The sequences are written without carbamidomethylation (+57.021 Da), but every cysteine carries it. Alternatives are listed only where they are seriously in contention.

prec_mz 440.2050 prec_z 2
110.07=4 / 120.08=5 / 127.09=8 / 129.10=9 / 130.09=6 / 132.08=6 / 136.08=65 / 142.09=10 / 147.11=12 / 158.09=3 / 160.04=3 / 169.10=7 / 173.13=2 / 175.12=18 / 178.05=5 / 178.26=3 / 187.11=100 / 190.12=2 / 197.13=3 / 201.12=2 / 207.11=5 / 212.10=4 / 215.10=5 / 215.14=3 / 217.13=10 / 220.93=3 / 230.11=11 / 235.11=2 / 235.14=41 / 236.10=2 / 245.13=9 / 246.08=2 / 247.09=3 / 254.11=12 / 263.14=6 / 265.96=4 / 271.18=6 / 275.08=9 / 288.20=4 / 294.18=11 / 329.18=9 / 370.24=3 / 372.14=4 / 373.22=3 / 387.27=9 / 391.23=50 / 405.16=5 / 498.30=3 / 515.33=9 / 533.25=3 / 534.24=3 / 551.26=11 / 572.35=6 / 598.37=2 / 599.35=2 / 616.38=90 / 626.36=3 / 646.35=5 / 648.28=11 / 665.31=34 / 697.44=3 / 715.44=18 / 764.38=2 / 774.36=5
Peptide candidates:
1) DVNCPFK, firm, 99%
PTMs: only the fixed ones; Molecular formula: C38H58N10O12S; Theoretical neutral mass: 878.3956 Da; Explained intensity: 38%; Bond coverage: 6 of 6; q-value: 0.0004; Organism: Mus musculus; Neutral mass: 878.395 Da; Order taken from the database: none
Peak assignments:
120.08 → imm(F)
129.10 → y1-H2O
130.09 → y1-NH3
147.11 → y1
187.11 → a2
215.10 → b2
294.18 → y2
372.14 → int NCP
373.22 → y3-H2O
391.23 → y3
405.16 → int CPF
533.25 → y4-H2O
534.24 → y4-NH3
551.26 → y4
648.28 → y5-NH3
665.31 → y5
764.38 → y6

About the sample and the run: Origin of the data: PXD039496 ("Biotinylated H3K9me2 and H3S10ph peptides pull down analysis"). Material from Mus musculus was analysed. The sample: strain: EGFP-SSC cell line; material: spermatogonial stem cell lysate; treatment: H3S10ph peptide bait; time: 48 h differentiation co-culture; extract: biotin-streptavidin peptide pull-down, on-bead digest. Proteins were cut into peptides with trypsin. Instrument | Orbitrap Fusion Lumos. Where isotope peaks gave a fragment's charge, it was converted to its singly charged m/z.